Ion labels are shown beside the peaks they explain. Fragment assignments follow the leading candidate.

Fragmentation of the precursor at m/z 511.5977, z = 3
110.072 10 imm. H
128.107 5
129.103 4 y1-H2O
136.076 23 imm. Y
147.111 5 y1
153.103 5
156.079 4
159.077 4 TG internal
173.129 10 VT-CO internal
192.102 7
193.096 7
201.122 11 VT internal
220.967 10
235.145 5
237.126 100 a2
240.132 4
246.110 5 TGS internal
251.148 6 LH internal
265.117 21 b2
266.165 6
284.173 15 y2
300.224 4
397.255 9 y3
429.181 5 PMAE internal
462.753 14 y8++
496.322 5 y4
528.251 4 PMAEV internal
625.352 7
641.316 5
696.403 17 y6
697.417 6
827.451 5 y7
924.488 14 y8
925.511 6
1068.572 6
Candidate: TYVTGSPMAEVLHK (99%)
PTMs: none
Calculated monoisotopic mass: 1531.7705 Da
Mass error: +0.5 ppm
Share of listed intensity explained: 77%
Backbone bonds with an ion: 8 of 13
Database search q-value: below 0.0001
Protein match: UDP-N-acetylglucosamine 2-epimerase (cps4L, A0A0H2UNJ4)
Position in protein: 179-192
Organism: Streptococcus pneumoniae
Measured neutral mass: 1531.771 Da
Stretches of unproven order: T1-Y2, V3-S6, A9-E10

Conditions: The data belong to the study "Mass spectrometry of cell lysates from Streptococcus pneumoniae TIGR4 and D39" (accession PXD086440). The study covers Streptococcus pneumoniae TIGR4 and Streptococcus pneumoniae D39. Proteins were cut into peptides with trypsin. Analysis was carried out on Q Exactive HF.